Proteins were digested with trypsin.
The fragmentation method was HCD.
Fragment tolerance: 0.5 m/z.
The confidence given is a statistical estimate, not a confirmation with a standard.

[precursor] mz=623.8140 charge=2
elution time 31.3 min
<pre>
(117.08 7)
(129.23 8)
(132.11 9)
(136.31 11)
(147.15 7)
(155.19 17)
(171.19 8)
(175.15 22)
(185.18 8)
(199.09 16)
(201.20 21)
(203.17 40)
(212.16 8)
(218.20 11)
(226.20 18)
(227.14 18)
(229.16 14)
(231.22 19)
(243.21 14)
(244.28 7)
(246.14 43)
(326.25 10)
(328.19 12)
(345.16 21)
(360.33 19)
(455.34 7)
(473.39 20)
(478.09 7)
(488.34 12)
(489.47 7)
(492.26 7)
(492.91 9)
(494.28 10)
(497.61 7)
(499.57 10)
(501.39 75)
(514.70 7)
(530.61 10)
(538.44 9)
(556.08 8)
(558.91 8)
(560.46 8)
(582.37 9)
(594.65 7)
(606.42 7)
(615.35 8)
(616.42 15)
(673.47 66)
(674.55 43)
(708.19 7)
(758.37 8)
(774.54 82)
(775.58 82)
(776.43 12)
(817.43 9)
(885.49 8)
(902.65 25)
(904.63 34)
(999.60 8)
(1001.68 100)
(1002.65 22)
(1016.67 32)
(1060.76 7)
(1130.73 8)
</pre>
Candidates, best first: {"VMNQTGGAEIAR": "very high, 99%"}
Chemical formula: C50H87N17O18S
Precursor error: -0.1 ppm
Explained intensity: 48%
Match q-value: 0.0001
From protein: Tellurium resistance protein TerD (DR_2221, Q9RSA5)
Neutral mass: 1245.613 Da
Order not shown by the fragments: V1-M2, G7-A8, E9-I10
Annotated peaks: {"1001.68": "b(10)", "774.54": "y(8)", "673.47": "y(7)", "246.14": "y(2)", "203.17": "a(2)", "1016.67": "y(10)", "902.65": "y(9)", "1002.65": "b(10) isotope", "175.15": "y(1)", "345.16": "b(3)", "473.39": "b(4)", "231.22": "b(2)", "616.42": "y(6)", "229.16": "y(2)-NH3", "328.19": "b(3)-NH3", "488.34": "y(4)", "1130.73": "y(11)-NH3", "885.49": "y(9)-NH3", "999.60": "y(10)-NH3", "455.34": "b(4)-H2O"}